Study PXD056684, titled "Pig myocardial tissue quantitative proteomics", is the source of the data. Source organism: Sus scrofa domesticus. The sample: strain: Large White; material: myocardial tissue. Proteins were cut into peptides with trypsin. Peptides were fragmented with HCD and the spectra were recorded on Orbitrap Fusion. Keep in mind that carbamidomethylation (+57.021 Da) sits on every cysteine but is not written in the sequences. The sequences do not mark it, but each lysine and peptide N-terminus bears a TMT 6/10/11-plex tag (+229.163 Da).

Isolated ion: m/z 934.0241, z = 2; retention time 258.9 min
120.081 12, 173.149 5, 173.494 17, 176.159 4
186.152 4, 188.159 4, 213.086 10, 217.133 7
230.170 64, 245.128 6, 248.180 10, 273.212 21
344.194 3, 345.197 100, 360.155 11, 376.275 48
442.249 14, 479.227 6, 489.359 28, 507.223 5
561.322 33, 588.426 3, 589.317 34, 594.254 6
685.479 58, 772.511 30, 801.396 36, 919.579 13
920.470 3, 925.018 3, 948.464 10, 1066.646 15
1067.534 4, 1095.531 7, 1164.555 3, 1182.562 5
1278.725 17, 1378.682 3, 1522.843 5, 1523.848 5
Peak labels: 120.081 [imm F] | 213.086 [internal-PD] | 217.133 [internal-PF-CO] | 230.170 [whole tag] | 245.128 [internal-PF] | 345.197 [b1] | 360.155 [internal-FPD] | 376.275 [y1] | 442.249 [b2] | 479.227 [internal-FFSP] | 489.359 [y2] | 507.223 [internal-FPDF] | 561.322 [a3] | 588.426 [y3] | 589.317 [b3] | 594.254 [internal-PDFFS] | 685.479 [y4] | 772.511 [y5] | 801.396 [b5] | 919.579 [y6] | 920.470 [a6] | 925.018 [prec-H2O 2+] | 948.464 [b6] | 1066.646 [y7] | 1067.534 [a7] | 1095.531 [b7] | 1164.555 [b8-H2O] | 1182.562 [b8] | 1278.725 [y9] | 1378.682 [b10] | 1522.843 [y11] | 1523.848 [y11 isotope]
Proposed peptide: DPFPDFFSPVLK
Confidence: 0.99
Close rivals: none close
PTMs: only the fixed ones; Share of listed intensity explained: 90%; Bond coverage: 10 of 11; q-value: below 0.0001; Residues the ladder does not order: P4-D5